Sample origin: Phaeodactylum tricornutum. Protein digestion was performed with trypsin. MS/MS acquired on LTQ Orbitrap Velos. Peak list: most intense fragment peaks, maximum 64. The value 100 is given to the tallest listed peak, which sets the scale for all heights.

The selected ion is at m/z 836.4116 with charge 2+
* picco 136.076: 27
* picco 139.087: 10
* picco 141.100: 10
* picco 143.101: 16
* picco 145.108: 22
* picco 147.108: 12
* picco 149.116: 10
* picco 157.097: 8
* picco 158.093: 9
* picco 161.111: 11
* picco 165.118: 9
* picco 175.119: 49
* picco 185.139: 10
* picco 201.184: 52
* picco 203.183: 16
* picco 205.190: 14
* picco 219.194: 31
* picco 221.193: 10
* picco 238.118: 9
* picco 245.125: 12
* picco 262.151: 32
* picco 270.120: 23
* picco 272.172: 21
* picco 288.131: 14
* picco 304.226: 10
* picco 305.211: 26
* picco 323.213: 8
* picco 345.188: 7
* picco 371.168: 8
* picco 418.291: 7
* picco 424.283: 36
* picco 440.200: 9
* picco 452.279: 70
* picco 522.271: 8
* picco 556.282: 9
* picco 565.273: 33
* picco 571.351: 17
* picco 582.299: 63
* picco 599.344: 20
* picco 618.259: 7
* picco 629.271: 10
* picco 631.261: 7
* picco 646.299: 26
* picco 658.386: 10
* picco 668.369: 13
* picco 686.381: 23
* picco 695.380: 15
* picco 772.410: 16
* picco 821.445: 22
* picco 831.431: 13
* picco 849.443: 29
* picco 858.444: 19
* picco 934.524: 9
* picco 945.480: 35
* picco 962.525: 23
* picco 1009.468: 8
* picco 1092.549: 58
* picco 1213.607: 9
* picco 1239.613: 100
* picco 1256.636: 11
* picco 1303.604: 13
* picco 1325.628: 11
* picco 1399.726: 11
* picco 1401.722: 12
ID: (+304.21)-FFSYIPGM(+15.99)M(+15.99)SR
Assignment confidence: confident
Calculated mass: 1670.8103 Da
Precursor mass error: -1.0 ppm
Cleavages seen: 7 of 10
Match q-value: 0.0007
Protein: AAA+ ATPase domain-containing protein (PHATRDRAFT_42728, B7FPB9)
Location: 378-388
Protein's organism: Phaeodactylum tricornutum
Neutral mass: 1670.809 Da
Residues the ladder does not order: P6-M9
Fragment annotation: 175.119 y1, 262.151 y2, 452.279 b1, 599.344 b2, 686.381 b3, 849.443 b4, 962.525 b5, 158.093 y1-NH3, 245.125 y2-NH3, 345.188 y3-CH4SO, 646.299 y6-CH4SO, 1009.468 y9-CH4SO, 668.369 b3-H2O, 831.431 b4-H2O, 424.283 a1, 571.351 a2, 658.386 a3, 821.445 a4, 136.076 immonium Y, 305.211 intact tag